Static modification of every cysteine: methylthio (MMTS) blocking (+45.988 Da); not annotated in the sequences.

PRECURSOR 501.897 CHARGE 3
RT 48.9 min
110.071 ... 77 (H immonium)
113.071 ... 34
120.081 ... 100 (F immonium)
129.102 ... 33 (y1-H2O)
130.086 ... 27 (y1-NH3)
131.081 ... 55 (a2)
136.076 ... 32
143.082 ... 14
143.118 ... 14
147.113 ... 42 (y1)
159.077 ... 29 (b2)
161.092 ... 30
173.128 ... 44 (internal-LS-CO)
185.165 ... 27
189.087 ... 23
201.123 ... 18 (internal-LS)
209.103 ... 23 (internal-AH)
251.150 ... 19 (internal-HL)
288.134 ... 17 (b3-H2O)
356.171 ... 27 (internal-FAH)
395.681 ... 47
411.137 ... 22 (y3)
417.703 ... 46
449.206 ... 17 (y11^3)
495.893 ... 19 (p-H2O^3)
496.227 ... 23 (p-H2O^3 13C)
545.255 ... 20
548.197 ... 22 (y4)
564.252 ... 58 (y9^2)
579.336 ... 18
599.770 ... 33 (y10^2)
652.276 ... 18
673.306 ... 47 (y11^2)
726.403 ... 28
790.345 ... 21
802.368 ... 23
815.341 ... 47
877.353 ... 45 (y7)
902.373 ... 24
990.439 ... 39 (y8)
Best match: GTFAHLSELHCDK (almost certain, 99%)
Modifications: only the fixed ones
Molecular formula: C64H98N18O20S2
Monoisotopic mass: 1502.6646 Da
Intensity explained: 64%

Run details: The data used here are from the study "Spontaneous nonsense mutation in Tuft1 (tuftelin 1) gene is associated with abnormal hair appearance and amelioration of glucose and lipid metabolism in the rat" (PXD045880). The specimen is from Rattus norvegicus. Experimental condition: strain: BXH6 recombinant inbred; material: liver; genotype: Tuft1 nonsense mutant. The peptides come from proteins digested with trypsin. Peptides were fragmented with HCD and the spectra were recorded on Orbitrap Exploris 480.